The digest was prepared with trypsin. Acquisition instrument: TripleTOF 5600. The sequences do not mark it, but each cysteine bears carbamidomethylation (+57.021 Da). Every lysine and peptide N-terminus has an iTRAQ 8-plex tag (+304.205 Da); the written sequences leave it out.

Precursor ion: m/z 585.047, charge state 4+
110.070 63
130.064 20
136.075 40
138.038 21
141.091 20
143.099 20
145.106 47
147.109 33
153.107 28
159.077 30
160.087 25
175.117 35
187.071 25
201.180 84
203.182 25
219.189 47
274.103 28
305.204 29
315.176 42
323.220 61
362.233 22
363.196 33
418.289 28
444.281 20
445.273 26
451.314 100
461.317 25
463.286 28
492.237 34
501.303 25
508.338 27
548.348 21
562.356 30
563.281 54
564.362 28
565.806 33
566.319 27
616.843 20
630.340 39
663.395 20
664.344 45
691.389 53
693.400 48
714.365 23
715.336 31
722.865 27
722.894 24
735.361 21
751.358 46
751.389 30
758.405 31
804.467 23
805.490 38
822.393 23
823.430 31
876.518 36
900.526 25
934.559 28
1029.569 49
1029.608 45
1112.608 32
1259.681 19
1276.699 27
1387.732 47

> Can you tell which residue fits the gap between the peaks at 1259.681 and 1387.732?
The gap comes to 128.051. The residue that fits is glutamine (Q), residue mass 128.059.

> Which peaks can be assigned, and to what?
175.117: y1, 363.196: y3, 492.237: y4, 563.281: y5, 751.358: y7, 822.393: y8, 461.317: b1, 900.526: b5, 1029.569: b6, 565.806: b7 2+, 1259.681: b8, 630.340: b8 2+, 1387.732: b9, 722.865: b10 2+, 758.405: b11 2+, 1112.608: b7-H2O, 714.365: b10-NH3 2+

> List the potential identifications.
1) RPGVWETEQGAASTAETSR (prob. 99%)

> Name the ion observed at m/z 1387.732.
At m/z 1387.732: b9, corresponding to the first 9 residues (RPGVWETEQ), charge 1+.